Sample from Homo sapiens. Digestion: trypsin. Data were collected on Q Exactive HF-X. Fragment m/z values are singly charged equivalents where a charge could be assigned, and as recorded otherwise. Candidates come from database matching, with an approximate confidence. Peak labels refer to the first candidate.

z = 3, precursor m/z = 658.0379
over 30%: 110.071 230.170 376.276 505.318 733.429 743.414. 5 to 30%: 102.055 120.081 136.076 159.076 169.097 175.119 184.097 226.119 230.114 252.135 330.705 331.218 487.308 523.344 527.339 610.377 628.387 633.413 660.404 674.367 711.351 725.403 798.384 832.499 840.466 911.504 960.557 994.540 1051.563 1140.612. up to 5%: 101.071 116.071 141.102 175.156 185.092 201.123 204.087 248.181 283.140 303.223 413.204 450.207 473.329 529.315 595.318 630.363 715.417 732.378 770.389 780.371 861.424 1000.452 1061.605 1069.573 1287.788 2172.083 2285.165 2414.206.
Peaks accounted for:
* 376.276 = y1
* 505.318 = y2
* 733.429 = y3
* 832.499 = y4
* 960.557 = y6
* 1061.605 = y7
* 331.218 = b1
* 527.339 = b3
* 628.387 = b4
* 743.414 = b5
* 840.466 = b6
* 911.504 = b7
* 1069.573 = b9
* 1140.612 = b10
* 487.308 = y2-H2O
* 715.417 = y3-H2O
* 610.377 = b4-H2O
* 725.403 = b5-H2O
* 994.540 = b8-H2O
* 1051.563 = b9-H2O
* 303.223 = a1
* 141.102 = internal PA-CO
* 159.076 = internal TG
* 169.097 = internal PA
* 201.123 = internal VT
* 230.114 = internal ATG
* 413.204 = internal PVTD
* 102.055 = immonium E
* 230.170 = whole tag
Ranked matches:
  (tmt)-TPVTDPATGAVK(succ)EK(tmt) - 0.90
PTMs: a TMT 6/10/11-plex tag on the N-terminus, succinylation on K12 and a TMT 6/10/11-plex tag on K14
Theoretical neutral mass: 1971.0930 Da
Mass error: -0.6 ppm
Share of listed intensity explained: 65%
Bond coverage: 12 of 13
Source protein: Very long-chain specific acyl-CoA dehydrogenase, mitochondrial (ACADVL, P49748)
Position in protein: 265-278
Taxon: Homo sapiens